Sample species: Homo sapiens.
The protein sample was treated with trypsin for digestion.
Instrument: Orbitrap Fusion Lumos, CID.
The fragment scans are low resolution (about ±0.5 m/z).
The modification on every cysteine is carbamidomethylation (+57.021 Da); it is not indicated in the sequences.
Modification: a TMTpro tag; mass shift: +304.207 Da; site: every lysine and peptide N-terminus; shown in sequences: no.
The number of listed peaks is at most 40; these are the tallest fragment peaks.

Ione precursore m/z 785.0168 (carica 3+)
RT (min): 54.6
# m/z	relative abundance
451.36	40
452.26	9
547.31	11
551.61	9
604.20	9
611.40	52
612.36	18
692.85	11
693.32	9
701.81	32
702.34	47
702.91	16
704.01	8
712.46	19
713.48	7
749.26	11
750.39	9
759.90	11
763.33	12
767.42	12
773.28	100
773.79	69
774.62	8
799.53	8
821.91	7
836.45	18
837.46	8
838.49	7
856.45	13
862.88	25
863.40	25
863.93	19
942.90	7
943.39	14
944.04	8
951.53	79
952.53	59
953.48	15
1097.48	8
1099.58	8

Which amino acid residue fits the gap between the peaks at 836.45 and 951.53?
The distance between the peaks is 115.08, which fits the residue mass of aspartate (D), 115.03.

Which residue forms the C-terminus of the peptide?
K, that is, lysine.

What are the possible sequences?
ECELDPCCEGSTCK, probability 0.99

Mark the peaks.
- y1, 451.36
- y1 isotope, 452.26
- y2, 611.40
- y2 isotope, 612.36
- y9-18(2+), 692.85
- y9(2+), 701.81
- y3, 712.46
- y3 isotope, 713.48
- b9(2+), 749.26
- y4, 799.53
- b4, 836.45
- b4 isotope, 837.46
- y5, 856.45
- b12-18(2+), 862.88
- b13-18(2+), 942.90
- b5, 951.53
- b5 isotope, 952.53

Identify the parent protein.
Disintegrin and metalloproteinase domain-containing protein 9 (ADAM9, Q13443), residues 435 to 448.